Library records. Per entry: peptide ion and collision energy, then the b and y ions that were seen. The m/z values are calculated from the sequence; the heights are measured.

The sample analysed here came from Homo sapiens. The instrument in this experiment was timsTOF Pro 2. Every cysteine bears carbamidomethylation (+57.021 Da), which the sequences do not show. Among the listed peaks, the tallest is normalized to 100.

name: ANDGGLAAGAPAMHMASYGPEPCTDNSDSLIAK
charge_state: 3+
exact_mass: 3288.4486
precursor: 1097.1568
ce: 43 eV
m_z: [415.157,444.318,528.241,599.278,660.809,670.315,727.337,733.409,773.856,798.374,802.367,847.452,872.383,962.479,966.464,1097.504,1164.496,1246.548,1310.578,1320.610,1381.615,1523.673]
relInt: [28,47,36,36,85,56,25,27,31,31,88,55,64,41,32,100,36,39,64,25,74,15]
label: ["b5","y4","b6","b7","y12^2","b8","b9","y7","y14^2","b10","y15^2","y8","b19^2","y9","b12","b13","b24^2","y23^2","y25^2","y12","y27^2","b17"]

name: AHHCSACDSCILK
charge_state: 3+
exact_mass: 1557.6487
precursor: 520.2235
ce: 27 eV
m_z: [332.635,346.162,373.281,513.679,533.312,593.225,607.254,620.344,664.262,675.784,735.371,824.293,895.401,939.320]
relInt: [69,66,78,59,100,66,98,54,57,96,61,91,37,46]
label: ["b6^2","b3","y3","b9^2","y4","b5","y10^2","y5","b6","y11^2","y6","b7","y7","b8"]

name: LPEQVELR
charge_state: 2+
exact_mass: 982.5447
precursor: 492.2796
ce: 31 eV
m_z: [288.203,417.246,516.314,644.373,696.356,773.415,870.468]
relInt: [83,100,65,57,53,71,63]
label: ["y2","y3","y4","y5","b6","y6","y7"]

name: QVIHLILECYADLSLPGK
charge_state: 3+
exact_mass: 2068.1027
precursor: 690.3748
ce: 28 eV
m_z: [301.187,400.729,409.268,414.271,482.261,501.303,553.805,562.276,614.387,704.445,728.369,729.414,784.911,800.451,817.529,828.427,946.572,962.006,963.515,1123.545]
relInt: [99,76,74,87,99,65,100,65,72,81,80,52,69,70,97,62,40,79,87,61]
label: ["y3","y8^2","b7^2","y4","y9^2","y5","b9^2","y10^2","y6","b6","b12^2","y7","b13^2","y8","b7","b14^2","b8","b17^2","y9","y10"]

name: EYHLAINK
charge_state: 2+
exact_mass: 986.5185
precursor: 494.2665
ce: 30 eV
m_z: [261.156,374.240,430.172,445.277,543.256,558.361,614.293,695.420,727.377,841.420]
relInt: [23,50,46,45,22,18,100,33,6,21]
label: ["y2","y3","b3","y4","b4","y5","b5","y6","b6","b7"]

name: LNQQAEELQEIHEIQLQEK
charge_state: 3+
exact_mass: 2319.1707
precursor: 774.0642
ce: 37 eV
m_z: [276.155,356.193,484.251,512.775,517.298,555.289,569.317,645.357,697.867,754.409,758.441,883.452,887.483,918.971,983.000,1024.542,1047.029,1087.540,1137.626]
relInt: [70,58,12,81,12,68,81,62,59,59,60,58,32,100,98,40,49,31,61]
label: ["y2","b3","b4","y8^2","y4","b5","y9^2","y5","y11^2","y12^2","y6","y14^2","y7","y15^2","y16^2","y8","y17^2","b18^2","y9"]

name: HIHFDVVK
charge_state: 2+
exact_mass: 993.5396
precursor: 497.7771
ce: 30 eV
m_z: [460.277,535.278,607.345,650.305,744.404,749.373,848.441,857.488]
relInt: [48,41,54,54,100,58,53,78]
label: ["y4","b4","y5","b5","y6","b6","b7","y7"]

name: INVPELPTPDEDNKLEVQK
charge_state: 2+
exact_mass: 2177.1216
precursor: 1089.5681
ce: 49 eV
m_z: [327.203,503.282,553.298,666.382,1512.754]
relInt: [100,33,57,94,56]
label: ["b3","y4","b5","b6","y13"]

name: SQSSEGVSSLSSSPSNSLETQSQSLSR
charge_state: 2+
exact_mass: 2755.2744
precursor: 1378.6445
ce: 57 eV
m_z: [262.151,375.235,462.267,675.294,677.358,762.326,805.416,906.464,962.443,1049.475,1136.507,1223.539,1533.750]
relInt: [100,41,74,91,69,21,57,93,59,62,59,44,90]
label: ["y2","y3","y4","b7","y6","b8","y7","y8","b10","b11","b12","b13","y14"]

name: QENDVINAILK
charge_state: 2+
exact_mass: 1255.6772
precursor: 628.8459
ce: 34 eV
m_z: [260.197,373.281,444.318,487.178,586.247,699.331,813.374,884.411,997.495,999.583]
relInt: [100,64,67,37,30,29,61,58,18,44]
label: ["y2","y3","y4","b4","b5","b6","b7","b8","b9","y9"]

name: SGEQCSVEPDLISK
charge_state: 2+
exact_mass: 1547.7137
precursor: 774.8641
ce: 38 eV
m_z: [402.162,562.193,575.340,649.225,672.393,801.435,877.336,900.504,987.536,1147.566]
relInt: [66,87,100,50,60,91,52,47,39,59]
label: ["b4","b5","y5","b6","y6","y7","b8","y8","y9","y10"]

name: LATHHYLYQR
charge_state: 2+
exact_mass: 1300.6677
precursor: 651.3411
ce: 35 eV
m_z: [423.235,466.241,579.325,723.357,742.388,879.447,1016.506,1117.554]
relInt: [51,34,21,40,100,32,34,10]
label: ["b4","y3","y4","b6","y5","y6","y7","y8"]

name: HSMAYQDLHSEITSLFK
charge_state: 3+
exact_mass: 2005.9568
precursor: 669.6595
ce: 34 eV
m_z: [225.098,294.181,356.139,359.652,417.166,427.176,494.297,531.285,542.237,585.753,587.827,590.239,595.345,645.340,650.275,706.817,708.429,709.370,718.298,757.341,790.901,800.857,826.420,833.325,837.472,857.399,891.940,924.504,930.933,935.456,946.409,1061.563,1083.468,1170.500,1174.647]
relInt: [39,60,36,3,59,34,45,46,27,57,84,39,44,6,43,61,50,34,36,16,48,60,35,89,37,42,100,81,19,70,42,29,38,26,24]
label: ["b2","y2","b3","b6^2","b7^2","b4","y4","y9^2","b9^2","b10^2","y10^2","b5","y5","y11^2","b11^2","b12^2","y6","y12^2","b6","b13^2","y13^2","b14^2","y14^2","b7","y7","b15^2","y15^2","y8","b16^2","y16^2","b8","y9","b9","b10","y10"]